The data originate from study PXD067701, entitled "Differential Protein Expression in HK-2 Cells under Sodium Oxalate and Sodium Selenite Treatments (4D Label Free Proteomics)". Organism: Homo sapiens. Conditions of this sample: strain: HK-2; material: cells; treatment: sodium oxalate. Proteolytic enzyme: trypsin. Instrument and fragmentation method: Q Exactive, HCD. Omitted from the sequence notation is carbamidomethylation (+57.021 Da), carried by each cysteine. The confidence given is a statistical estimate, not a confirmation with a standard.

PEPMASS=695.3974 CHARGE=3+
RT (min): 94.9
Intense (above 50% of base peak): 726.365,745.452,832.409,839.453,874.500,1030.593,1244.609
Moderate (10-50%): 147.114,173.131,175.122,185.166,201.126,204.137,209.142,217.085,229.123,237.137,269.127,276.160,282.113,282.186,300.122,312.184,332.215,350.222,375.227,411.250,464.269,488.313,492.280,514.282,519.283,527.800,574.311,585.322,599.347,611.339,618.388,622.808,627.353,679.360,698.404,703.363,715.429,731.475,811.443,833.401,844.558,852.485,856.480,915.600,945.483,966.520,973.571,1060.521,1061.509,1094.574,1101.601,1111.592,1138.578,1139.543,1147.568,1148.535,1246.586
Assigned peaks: none
Candidate sequences: no reliable match
Measured neutral mass: 2083.170 Da